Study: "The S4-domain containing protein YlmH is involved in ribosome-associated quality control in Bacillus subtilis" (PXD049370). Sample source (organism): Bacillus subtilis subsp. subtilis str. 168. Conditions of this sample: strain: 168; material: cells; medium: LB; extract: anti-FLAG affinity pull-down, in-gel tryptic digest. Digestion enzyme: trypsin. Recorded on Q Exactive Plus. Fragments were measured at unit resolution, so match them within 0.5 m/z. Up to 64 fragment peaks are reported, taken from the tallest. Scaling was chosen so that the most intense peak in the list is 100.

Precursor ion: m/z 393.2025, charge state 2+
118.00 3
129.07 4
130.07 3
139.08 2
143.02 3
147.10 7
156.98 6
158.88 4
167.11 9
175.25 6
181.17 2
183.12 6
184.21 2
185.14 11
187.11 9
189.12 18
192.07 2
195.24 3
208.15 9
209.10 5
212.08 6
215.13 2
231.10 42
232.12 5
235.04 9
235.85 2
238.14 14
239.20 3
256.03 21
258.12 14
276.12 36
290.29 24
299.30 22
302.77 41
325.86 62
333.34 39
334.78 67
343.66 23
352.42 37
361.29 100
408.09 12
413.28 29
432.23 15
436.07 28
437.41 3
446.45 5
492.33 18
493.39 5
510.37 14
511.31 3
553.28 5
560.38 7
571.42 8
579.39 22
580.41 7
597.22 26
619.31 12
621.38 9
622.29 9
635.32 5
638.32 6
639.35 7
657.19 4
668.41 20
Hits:
1) M(+15.99)KHPSAV, 98%
Chemical formula: C33H56N10O10S; Precursor error: +0.4 ppm; Explained intensity: 32%; Species: Bacillus subtilis
Ion assignments: y1 +V 118.00, y2 +A 189.12, y6 638.32, b3 +M(+15.99)KH 413.28, b5 +PS 597.22, b5++ 299.30, b6 +A 668.41, b6++ 334.78, y6-NH3 621.38, b5-H2O 579.39, b2-H2O or y3-H2O 258.12, y3 or b2 276.12, b4-H2O or y5-H2O 492.33, y5 or b4 510.37